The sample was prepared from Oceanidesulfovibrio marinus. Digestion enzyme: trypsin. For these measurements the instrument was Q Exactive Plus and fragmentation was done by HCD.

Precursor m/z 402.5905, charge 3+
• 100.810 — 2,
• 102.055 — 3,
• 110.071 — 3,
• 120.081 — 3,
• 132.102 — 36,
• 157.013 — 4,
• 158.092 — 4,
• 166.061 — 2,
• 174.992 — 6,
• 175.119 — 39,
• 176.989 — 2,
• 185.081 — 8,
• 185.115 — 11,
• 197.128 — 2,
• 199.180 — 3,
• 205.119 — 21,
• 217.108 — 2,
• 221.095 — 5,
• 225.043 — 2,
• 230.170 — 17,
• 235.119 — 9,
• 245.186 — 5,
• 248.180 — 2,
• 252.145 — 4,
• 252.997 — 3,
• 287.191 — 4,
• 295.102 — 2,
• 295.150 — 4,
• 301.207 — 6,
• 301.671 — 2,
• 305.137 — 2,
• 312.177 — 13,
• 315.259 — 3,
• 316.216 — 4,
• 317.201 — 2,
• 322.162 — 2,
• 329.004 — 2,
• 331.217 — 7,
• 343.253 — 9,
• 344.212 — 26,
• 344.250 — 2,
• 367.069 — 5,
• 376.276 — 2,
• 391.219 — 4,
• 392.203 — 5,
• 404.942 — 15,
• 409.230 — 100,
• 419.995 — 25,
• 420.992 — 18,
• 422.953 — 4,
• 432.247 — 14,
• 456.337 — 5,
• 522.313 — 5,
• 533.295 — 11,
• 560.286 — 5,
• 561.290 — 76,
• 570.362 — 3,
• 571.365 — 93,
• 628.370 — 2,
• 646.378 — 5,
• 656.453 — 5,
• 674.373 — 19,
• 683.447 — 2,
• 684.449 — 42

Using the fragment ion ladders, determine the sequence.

Taking the precursor at m/z 402.5905 with its charge of 3+, we get a neutral mass of 1204.750 Da.

y ladder (C-terminus first), start = water + proton (19.018):
y1 175.119: +156.101 = R
y2 312.177: +137.058 = H
y3 409.230: +97.053 = P
y4 522.313: +113.083 = L/I
Difference between MH+ and the last y ion: 683.44 = a gap, not read here

b series, N-terminal end first, starting from the mass of a proton (1.007):
b1 343.253: +342.246 = L/I with the terminal +229.16
b2 456.337: +113.084 = L/I
b3 571.365: +115.028 = D
b4 684.449: +113.084 = L/I

Match: [+229.1629]-ILDLLPHR, calculated mass 1204.749 Da. The masses do not tell L from I, so that choice is not read from the ladders.

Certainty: firm, 99%
Fragment annotation:
- 409.230: y3
- 571.365: b3
- 684.449: b4
- 175.119: y1
- 205.119: y3^2
- 230.170: whole tag
- 312.177: y2
- 235.119: internal PH
- 343.253: b1
- 456.337: b2
- 522.313: y4
- 656.453: a4
- 392.203: y3-NH3
- 295.150: y2-NH3
- 391.219: y3-H2O
- 158.092: y1-NH3
- 110.071: immonium H
- 315.259: a1